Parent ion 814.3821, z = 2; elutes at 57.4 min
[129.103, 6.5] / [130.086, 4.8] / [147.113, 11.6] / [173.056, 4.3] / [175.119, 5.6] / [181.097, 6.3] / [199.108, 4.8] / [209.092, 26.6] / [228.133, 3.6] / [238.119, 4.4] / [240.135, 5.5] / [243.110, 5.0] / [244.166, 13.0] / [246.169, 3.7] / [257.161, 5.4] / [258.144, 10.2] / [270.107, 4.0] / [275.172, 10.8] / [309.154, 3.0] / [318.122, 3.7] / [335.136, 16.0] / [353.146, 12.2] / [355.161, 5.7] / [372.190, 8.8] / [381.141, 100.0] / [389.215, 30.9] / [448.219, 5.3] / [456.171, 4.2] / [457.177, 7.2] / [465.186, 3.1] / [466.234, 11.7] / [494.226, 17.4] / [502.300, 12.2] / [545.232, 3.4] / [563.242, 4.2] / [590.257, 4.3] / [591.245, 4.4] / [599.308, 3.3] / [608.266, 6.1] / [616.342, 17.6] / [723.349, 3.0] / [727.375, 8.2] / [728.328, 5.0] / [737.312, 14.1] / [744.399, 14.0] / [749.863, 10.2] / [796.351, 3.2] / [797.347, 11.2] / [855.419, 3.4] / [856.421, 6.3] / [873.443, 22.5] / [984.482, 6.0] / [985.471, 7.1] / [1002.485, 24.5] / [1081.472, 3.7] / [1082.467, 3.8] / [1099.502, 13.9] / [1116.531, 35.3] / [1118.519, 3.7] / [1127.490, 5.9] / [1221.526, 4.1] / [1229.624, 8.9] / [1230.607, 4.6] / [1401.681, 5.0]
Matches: {"EPGDLNEEQNLNQK": "high, 99%"}
Chemical formula: C66H106N20O28 | Precursor mass error: +0.7 ppm | From protein: Motile sperm domain containing 2 (MOSPD2, A0A8V0X9A6) | Protein positions: 321-334 | Species: Gallus gallus | Order not shown by the fragments: P2-D4
Fragment matches:
mz,ion
129.103,y1-H2O
130.086,y1-NH3
147.113,y1
173.056,int. GD
199.108,a2
209.092,b2-H2O
228.133,int. LN
243.110,int. QN
257.161,y2-H2O
258.144,y2-NH3
270.107,int. PGD
275.172,y2
372.190,y3-NH3
381.141,b4-H2O
389.215,y3
494.226,b5-H2O
502.300,y4
608.266,b6-H2O
616.342,y5
727.375,y6-NH3
737.312,b7-H2O
744.399,y6
749.863,y13^2
856.421,y7-NH3
873.443,y7
984.482,y8-H2O
1002.485,y8
1099.502,y9-NH3
1116.531,y9
1229.624,y10

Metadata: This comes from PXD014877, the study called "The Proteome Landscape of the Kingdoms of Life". Experimental condition: organism: Gallus gallus; fraction: high-pH fraction 7. The digestion used trypsin. How were the spectra acquired? On Q Exactive, using HCD.